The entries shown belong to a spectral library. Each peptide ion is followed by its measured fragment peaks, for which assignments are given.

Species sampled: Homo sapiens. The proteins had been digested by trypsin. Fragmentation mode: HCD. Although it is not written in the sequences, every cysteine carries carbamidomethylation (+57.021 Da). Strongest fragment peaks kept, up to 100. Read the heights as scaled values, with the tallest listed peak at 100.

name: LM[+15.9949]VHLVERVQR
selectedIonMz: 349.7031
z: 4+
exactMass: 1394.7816
masses: [110.0653,110.0716,119.4675,120.0810,129.1026,138.0915,149.0241,151.7679,155.1180,155.6065,169.1335,175.1190,179.0566,180.1014,183.1128,185.1650,197.1306,209.1392,219.1164,220.1082,223.1548,237.1345,247.1167,247.7559,251.1497,265.1323,269.1242,279.6765,284.0082,303.1442,303.1762,306.9915,320.1708,331.1179,344.1965,393.7328,402.2444,450.2745,488.2840,518.8031,573.3265,590.7390,612.3478,670.3634,769.4272,812.4011,1088.1816]
heights: [10,100,4,9,13,17,7,6,43,6,7,68,6,48,15,49,9,11,53,10,19,19,9,8,41,8,10,16,41,10,11,11,9,38,13,34,32,71,18,71,13,10,11,39,11,11,11]
annotation: [null,"imm(H)",null,null,null,null,null,null,null,null,null,"y1+",null,null,null,null,null,"internal VH-CO",null,null,"internal HL-CO","internal VH",null,null,"internal HL",null,null,"y4++",null,null,"y2+",null,null,null,"y5++","y6++","y3+","y7++",null,"y8++",null,null,null,"y5-NH3+","y6-NH3+",null,null]
Posterior probability: 0.99